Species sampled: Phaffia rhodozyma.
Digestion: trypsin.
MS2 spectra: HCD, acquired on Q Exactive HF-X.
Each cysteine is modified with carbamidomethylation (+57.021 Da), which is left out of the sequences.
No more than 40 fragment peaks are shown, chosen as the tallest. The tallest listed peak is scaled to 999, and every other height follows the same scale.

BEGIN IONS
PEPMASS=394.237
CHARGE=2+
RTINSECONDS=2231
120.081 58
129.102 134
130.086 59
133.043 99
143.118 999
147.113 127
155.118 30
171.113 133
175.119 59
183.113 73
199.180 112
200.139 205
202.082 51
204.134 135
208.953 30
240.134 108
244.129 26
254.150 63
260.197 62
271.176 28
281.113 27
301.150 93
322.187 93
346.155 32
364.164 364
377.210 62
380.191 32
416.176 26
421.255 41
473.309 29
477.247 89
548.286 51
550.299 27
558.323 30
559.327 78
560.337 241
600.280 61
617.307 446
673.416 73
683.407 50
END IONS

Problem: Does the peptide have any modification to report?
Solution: No, none.

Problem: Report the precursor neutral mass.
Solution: Subtract 1.00728 from the m/z and multiply the result by 2: 786.459 Da.

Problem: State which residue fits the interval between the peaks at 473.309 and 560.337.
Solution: The residue mass of serine (S) is 87.032, which matches the gap of 87.028.

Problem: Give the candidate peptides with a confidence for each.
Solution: NLSNVLK
Confidence in the match: very strong
Close rivals: none in contention

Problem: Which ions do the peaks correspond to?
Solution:
ion	m/z
y1 +K	147.113
y2 +L	260.197
y4 +NV	473.309
y5 +S	560.337
y6 +L	673.416
y1-H2O	129.102
y1-NH3	130.086
a2	200.139

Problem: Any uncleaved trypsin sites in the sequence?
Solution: Count: 0.

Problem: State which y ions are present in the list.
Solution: y1, y2, y4, y5 and y6.